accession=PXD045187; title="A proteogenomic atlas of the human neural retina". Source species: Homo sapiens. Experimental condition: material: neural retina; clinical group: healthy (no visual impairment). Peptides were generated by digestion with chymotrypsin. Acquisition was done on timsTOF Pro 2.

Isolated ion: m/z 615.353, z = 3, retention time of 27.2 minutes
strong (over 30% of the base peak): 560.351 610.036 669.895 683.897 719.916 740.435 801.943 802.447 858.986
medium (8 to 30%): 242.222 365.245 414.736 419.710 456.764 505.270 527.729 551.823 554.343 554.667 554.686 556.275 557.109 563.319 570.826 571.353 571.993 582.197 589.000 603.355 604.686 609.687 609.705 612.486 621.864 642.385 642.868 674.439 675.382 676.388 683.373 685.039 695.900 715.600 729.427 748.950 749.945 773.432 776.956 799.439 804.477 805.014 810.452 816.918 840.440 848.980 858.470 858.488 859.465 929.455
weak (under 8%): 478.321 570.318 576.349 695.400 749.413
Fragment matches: y4 at 478.321, y6 at 674.439, y12++ at 695.400, y14++ at 773.432, y15++ at 801.943, y16++ at 858.488, b13++ at 683.897, b14++ at 740.435, b15++ at 804.477, y5-NH3 at 560.351, y10-H2O++ at 571.353, b13-NH3++ at 675.382, parent-NH3+++ at 609.687, y12++ iso1 at 695.900, y15++ iso1 at 802.447
Call: KIGGVTERMPTPVIKAF (prob. 99%)
Modifications: none
Monoisotopic mass: 1843.0390 Da
Explained intensity: 45%
Bond coverage: 8 of 16
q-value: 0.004
From protein: Fumarate hydratase, mitochondrial (FH, P07954)
Protein positions: 80-96
Protein's organism: Homo sapiens
Residues the ladder does not order: G4-V5, T6-T11, P12-V13, A16-F17